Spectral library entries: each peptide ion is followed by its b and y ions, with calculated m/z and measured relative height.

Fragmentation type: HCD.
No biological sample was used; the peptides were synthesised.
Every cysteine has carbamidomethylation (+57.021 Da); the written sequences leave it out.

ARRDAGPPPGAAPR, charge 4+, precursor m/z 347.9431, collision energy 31
#1 175.119,4 (y1)
#2 250.140,3 (b4++)
#3 272.172,6 (y2)
#4 285.659,2 (b5++)
#5 314.170,100 (b6++)
#6 343.209,4 (y3)
#7 362.696,20 (b7++)
#8 411.222,4 (b8++)
#9 414.246,5 (y4)
#10 471.267,18 (y5)
#11 488.260,7 (b10++)
#12 523.778,2 (b11++)
#13 568.320,11 (y6)

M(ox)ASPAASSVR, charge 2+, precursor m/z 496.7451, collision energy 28
#1 175.119,3 (y1)
#2 219.080,54 (b2)
#3 306.112,18 (b3)
#4 344.193,17 (y7++)
#5 361.219,1 (y3)
#6 387.709,7 (y8++)
#7 448.251,8 (y4)
#8 519.289,9 (y5)
#9 590.326,8 (y6)
#10 687.378,100 (y7)
#11 774.410,35 (y8)
#12 845.448,7 (y9)

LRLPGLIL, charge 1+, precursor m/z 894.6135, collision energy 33
#1 270.192,33 (b2)
#2 383.277,23 (b3)
#3 512.344,33 (y5)
#4 625.428,18 (y6)
#5 650.435,10 (b6)
#6 763.519,17 (b7)
#7 781.529,100 (y7)

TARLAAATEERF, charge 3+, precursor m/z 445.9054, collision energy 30
#1 166.086,3 (y1)
#2 173.092,9 (b2)
#3 226.119,4 (y3++)
#4 257.161,11 (b5++)
#5 292.679,9 (b6++)
#6 322.187,13 (y2)
#7 329.193,12 (b3)
#8 341.164,10 (y5++)
#9 378.722,2 (b8++)
#10 442.277,9 (b4)
#11 451.230,76 (y3)
#12 513.314,52 (b5)
#13 580.273,82 (y4)
#14 582.312,7 (y10++)
#15 584.352,100 (b6)
#16 585.815,5 (b11++)
#17 617.831,8 (y11++)
#18 655.389,58 (b7)
#19 681.320,72 (y5)
#20 752.357,26 (y6)
#21 756.436,5 (b8)
#22 823.394,7 (y7)

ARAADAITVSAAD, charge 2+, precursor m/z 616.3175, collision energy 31
#1 134.045,14 (y1)
#2 205.082,60 (y2)
#3 276.119,10 (y3)
#4 335.188,7 (b7++)
#5 363.151,15 (y4)
#6 385.711,47 (b8++)
#7 435.246,11 (b9++)
#8 462.219,3 (y5)
#9 478.762,23 (b10++)
#10 485.247,14 (b5)
#11 514.280,2 (b11++)
#12 549.799,3 (b12++)
#13 556.284,23 (b6)
#14 563.267,3 (y6)
#15 669.368,100 (b7)
#16 770.416,57 (b8)
#17 869.484,40 (b9)
#18 956.516,25 (b10)
#19 1027.553,36 (b11)

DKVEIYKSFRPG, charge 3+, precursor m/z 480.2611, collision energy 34
#1 173.092,9 (y2)
#2 244.129,12 (b2)
#3 282.150,2 (y5++)
#4 293.166,2 (b5++)
#5 329.193,5 (y3)
#6 343.198,9 (b3)
#7 346.198,11 (y6++)
#8 427.730,9 (y7++)
#9 472.240,11 (b4)
#10 476.262,20 (y4)
#11 484.272,12 (y8++)
#12 548.793,18 (y9++)
#13 563.294,100 (y5)
#14 585.324,9 (b5)
#15 598.327,38 (y10++)
#16 662.375,3 (y11++)
#17 682.372,1 (b11++)
#18 691.389,34 (y6)
#19 748.388,3 (b6)
#20 854.452,18 (y7)
#21 967.536,5 (y8)
#22 1096.579,2 (y9)

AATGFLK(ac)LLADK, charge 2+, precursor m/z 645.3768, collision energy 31
#1 143.081,36 (b2)
#2 147.113,23 (y1)
#3 244.129,20 (b3)
#4 262.140,30 (y2)
#5 333.177,58 (y3)
#6 421.771,9 (y7++)
#7 446.261,48 (y4)
#8 495.305,20 (y8++)
#9 559.345,55 (y5)
#10 574.340,6 (y10++)
#11 729.451,90 (y6)
#12 842.535,100 (y7)
#13 989.603,46 (y8)
#14 1046.625,77 (y9)
#15 1147.672,36 (y10)

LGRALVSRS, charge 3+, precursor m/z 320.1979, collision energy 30
#1 262.151,7 (y2)
#2 327.214,4 (b3)
#3 349.183,28 (y3)
#4 394.741,2 (y7++)
#5 398.251,10 (b4)
#6 423.251,100 (y8++)
#7 448.251,20 (y4)
#8 511.335,9 (b5)
#9 561.336,4 (y5)
#10 632.373,8 (y6)

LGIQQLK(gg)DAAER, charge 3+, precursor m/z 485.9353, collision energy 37
#1 171.113,21 (b2)
#2 175.119,31 (y1)
#3 284.197,5 (b3)
#4 304.162,9 (y2)
#5 375.199,25 (y3)
#6 402.204,7 (y6++)
#7 412.255,8 (b4)
#8 446.236,65 (y4)
#9 458.746,4 (y7++)
#10 540.314,7 (b5)
#11 561.263,100 (y5)
#12 803.401,40 (y6)
#13 916.485,26 (y7)
#14 1044.543,20 (y8)
#15 1172.602,5 (y9)

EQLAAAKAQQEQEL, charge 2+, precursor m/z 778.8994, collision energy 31
#1 132.102,13 (y1)
#2 258.108,100 (b2)
#3 261.145,8 (y2)
#4 371.193,43 (b3)
#5 389.203,8 (y3)
#6 442.230,11 (b4)
#7 456.251,6 (b9++)
#8 513.267,7 (b5)
#9 713.352,13 (b13++)
#10 783.436,13 (b8)
#11 911.495,14 (b9)
#12 973.495,18 (y8)
#13 1039.553,12 (b10)
#14 1044.532,26 (y9)
#15 1115.569,36 (y10)
#16 1168.596,23 (b11)
#17 1186.606,33 (y11)
#18 1296.654,6 (b12)